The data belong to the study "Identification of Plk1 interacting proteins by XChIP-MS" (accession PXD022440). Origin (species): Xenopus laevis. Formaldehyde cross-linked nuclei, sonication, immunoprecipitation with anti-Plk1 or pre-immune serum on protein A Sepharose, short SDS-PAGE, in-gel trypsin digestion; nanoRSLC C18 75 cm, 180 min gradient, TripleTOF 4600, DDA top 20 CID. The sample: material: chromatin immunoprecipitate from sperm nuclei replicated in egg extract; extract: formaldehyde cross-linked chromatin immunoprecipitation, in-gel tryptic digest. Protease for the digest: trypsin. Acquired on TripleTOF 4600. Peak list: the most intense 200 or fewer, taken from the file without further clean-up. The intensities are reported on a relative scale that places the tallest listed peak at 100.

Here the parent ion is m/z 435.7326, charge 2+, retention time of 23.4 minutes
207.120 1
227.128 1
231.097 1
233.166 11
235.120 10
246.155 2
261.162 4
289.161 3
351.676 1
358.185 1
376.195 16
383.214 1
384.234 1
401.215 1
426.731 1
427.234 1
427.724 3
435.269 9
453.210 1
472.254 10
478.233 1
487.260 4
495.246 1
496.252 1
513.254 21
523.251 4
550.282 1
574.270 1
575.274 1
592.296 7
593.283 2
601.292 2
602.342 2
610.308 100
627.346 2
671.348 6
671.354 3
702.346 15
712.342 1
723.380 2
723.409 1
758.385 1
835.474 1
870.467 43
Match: FLPHSGGR
Confidence in the match: firm, 99%
Other candidates: none found
Modifications: none; Elemental formula: C39H59N13O10; Precursor mass error: -0.2 ppm; Cleavages seen: 5 of 7; Observed mass: 869.451 Da; Order not shown by the fragments: G6-R8
Peak assignments: 289.161 [y3]; 376.195 [y4]; 513.254 [y5]; 610.308 [y6]; 723.380 [y7]; 261.162 [b2]; 358.185 [y4-H2O]; 495.246 [y5-H2O]; 592.296 [y6-H2O]; 593.283 [y6-NH3]; 233.166 [a2]; 426.731 [precursor-H2O²⁺]; 870.467 [precursor]; 235.120 [PH internal]